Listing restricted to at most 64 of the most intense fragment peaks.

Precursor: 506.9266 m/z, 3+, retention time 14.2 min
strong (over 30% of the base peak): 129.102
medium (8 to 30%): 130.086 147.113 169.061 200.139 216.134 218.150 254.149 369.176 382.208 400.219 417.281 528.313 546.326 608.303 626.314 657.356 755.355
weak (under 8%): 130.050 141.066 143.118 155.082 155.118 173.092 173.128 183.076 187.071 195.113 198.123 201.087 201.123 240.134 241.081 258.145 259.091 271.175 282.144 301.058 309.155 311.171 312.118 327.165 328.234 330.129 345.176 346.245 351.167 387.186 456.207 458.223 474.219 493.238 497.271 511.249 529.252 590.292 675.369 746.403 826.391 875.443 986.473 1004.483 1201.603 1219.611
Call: EGISKEEAEEAKAK
How sure: secure
PTMs: none; Precursor error: +0.4 ppm; Cleavages seen: 12 of 13; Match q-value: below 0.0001; Taxon: Priestia megaterium
Peak annotations: 129.102 -> y(1)-H2O; 130.086 -> y(1)-NH3; 147.113 -> y(1); 169.061 -> b(2)-H2O; 187.071 -> b(2); 200.139 -> y(2)-H2O; 201.123 -> y(2)-NH3; 218.150 -> y(2); 258.145 -> b(5)²⁺; 271.175 -> int. AKA; 282.144 -> b(3)-H2O; 312.118 -> int. EEA-H2O; 327.165 -> int. SKE-H2O; 328.234 -> y(3)-H2O; 330.129 -> int. EEA; 345.176 -> int. SKE; 346.245 -> y(3); 369.176 -> b(4)-H2O; 387.186 -> b(4); 400.219 -> int. EAKA; 417.281 -> y(4); 458.223 -> int. KEEA; 474.219 -> int. SKEE; 497.271 -> b(5)-H2O; 528.313 -> y(5)-H2O; 546.326 -> y(5); 626.314 -> b(6)-H2O; 657.356 -> y(6)-H2O; 675.369 -> y(6); 746.403 -> y(7); 755.355 -> b(7)-H2O; 826.391 -> b(8)-H2O; 875.443 -> y(8); 986.473 -> y(9)-H2O; 1004.483 -> y(9); 1201.603 -> y(11)-H2O; 1219.611 -> y(11)

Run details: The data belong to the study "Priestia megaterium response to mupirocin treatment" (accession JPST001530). Material from Priestia megaterium NBRC 15308 = ATCC 14581 was analysed. Conditions of this sample: strain: NBRC 15308 (ATCC 14581). The proteins had been digested by trypsin. Spectrometer: Q Exactive.